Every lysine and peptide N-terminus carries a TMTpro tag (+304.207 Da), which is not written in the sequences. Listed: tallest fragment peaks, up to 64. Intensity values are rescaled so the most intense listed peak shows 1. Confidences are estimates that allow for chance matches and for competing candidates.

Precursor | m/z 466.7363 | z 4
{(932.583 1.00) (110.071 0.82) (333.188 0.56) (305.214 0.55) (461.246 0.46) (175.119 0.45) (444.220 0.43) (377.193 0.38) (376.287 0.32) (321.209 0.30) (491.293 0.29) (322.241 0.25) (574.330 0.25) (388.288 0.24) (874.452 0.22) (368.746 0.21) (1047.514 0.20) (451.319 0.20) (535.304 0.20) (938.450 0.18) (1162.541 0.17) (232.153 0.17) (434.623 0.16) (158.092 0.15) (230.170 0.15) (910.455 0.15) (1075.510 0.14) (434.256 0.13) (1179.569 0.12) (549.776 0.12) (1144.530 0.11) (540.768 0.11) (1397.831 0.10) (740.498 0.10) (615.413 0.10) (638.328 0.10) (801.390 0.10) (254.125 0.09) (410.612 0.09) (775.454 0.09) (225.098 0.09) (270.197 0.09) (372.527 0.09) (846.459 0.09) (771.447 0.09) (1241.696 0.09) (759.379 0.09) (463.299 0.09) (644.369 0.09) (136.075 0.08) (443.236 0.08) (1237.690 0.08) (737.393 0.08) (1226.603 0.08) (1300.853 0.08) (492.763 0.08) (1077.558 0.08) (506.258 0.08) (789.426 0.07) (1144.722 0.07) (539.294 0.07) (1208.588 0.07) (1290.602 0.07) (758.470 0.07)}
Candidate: WM[+15.9949]YHHSQLQGTR
P(correct): 0.99
Modifications: oxidation on M2 | Monoisotopic mass: 1862.9171 Da | Explained intensity: 50% | Backbone bonds with an ion: 10 of 11 | Protein match: Aflatoxin B1 aldehyde reductase member 2 (Akr7a2, Q8CG76) | Residues: 306-317 | Species: Mus musculus | Residues the ladder does not order: G10-T11
Marked peaks: 110.071 is imm(H); 333.188 is y3; 305.214 is tag ion; 461.246 is y4; 175.119 is y1; 444.220 is y4-NH3; 491.293 is b1; 574.330 is y5; 874.452 is b4-CH4SO; 1047.514 is a5; 938.450 is b4; 1162.541 is b6; 158.092 is y1-NH3; 910.455 is a4; 1075.510 is b5; 1144.530 is b6-H2O; 638.328 is b2; 801.390 is b3; 463.299 is a1; 136.075 is imm(Y); 443.236 is y4-H2O; 737.393 is b3-CH4SO; 1226.603 is y10; 789.426 is y7; 1208.588 is y10-H2O; 1290.602 is b7

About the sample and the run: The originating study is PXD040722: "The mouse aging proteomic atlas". The sample originates from Mus musculus. Protein cleavage by trypsin. The peptides were measured on Orbitrap Fusion Lumos.